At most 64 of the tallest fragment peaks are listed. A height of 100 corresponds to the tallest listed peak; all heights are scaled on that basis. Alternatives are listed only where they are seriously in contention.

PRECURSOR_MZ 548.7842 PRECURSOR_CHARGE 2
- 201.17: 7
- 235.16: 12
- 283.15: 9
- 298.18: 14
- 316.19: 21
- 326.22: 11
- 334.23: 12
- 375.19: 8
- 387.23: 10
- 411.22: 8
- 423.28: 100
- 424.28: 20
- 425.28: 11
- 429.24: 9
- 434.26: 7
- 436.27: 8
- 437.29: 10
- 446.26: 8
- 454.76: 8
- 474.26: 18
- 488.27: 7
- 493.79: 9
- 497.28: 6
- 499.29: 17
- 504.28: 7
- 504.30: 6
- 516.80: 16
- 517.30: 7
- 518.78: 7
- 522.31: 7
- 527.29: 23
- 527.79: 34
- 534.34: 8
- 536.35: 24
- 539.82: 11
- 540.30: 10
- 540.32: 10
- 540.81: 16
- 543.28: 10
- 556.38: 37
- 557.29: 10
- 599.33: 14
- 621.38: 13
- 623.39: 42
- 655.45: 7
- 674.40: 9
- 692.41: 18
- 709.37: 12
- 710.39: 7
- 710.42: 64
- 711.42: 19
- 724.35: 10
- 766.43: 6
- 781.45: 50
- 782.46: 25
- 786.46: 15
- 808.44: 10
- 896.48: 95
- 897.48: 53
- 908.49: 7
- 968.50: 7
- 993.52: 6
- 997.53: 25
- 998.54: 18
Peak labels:
201.17	b2
298.18	b3-18
316.19	b3
326.22	y3
387.23	b4
423.28	y4
424.28	y4 13C
474.26	b5
499.29	y10^2
504.28	b10^2
536.35	y5
539.82	prec-18^2
543.28	b6-18
623.39	y6
674.40	b7
692.41	y7-18
710.42	y7
711.42	y7 13C
781.45	y8
782.46	y8 13C
896.48	y9
897.48	y9 13C
908.49	b9
997.53	y10
998.54	y10 13C
Top candidate: VTDASSLPHVA
Confidence: very high
Chemical formula: C47H77N13O17; Calculated mass: 1095.5560 Da; Mass error: -2.0 ppm; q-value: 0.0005; Source protein: Protein PET10 (PET10, P36139); Position in protein: 159-169; Specificity: one end was not made by the enzyme; Order not shown by the fragments: none

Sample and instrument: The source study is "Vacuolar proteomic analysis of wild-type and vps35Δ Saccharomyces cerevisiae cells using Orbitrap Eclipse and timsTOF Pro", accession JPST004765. Sample organism: Saccharomyces cerevisiae. Experimental condition: strain: BY4741; material: isolated vacuoles; genotype: vps35 deletion; time: stationary phase. Enzyme: trypsin. Fragment tolerance: 0.5 m/z.